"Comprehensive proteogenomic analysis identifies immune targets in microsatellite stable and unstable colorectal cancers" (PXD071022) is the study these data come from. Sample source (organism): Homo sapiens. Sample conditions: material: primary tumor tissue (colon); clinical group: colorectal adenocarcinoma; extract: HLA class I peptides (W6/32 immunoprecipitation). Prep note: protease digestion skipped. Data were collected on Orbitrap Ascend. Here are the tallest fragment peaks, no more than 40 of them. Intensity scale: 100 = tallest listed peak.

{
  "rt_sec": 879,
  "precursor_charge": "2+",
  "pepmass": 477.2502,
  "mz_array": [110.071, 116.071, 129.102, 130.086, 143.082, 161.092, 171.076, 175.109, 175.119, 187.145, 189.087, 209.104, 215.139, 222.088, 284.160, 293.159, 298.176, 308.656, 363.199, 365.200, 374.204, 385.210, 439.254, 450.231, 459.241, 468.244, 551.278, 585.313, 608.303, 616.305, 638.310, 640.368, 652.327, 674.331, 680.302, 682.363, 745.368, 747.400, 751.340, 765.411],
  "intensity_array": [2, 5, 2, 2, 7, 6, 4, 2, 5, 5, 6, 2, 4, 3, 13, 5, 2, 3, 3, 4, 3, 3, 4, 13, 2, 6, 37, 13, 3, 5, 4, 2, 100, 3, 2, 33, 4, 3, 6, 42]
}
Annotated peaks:
* 175.119 = y1 +R
* 363.199 = y3 +ST
* 450.231 = y4 +S
* 551.278 = y5 +T
* 652.327 = y6 +T
* 765.411 = y7 +I
* 189.087 = b2 +ST
* 747.400 = y7-H2O
* 374.204 = y7-H2O++
* 171.076 = b2-H2O
* 284.160 = b3-H2O
* 385.210 = b4-H2O
* 161.092 = a2
* 468.244 = precursor-H2O++
* 187.145 = TI-CO internal
* 215.139 = TI internal
Best candidate: STITTSSTR [firm]
Modifications: none; Elemental formula: C37H68N12O17; Mass error: +3.5 ppm; From protein: Desmoglein-2 (DSG2, Q14126); Position in protein: 1098-1106; Taxon: Homo sapiens; Precursor neutral mass: 952.486 Da; Residues whose order the peaks leave open: S1-T2, S7-T8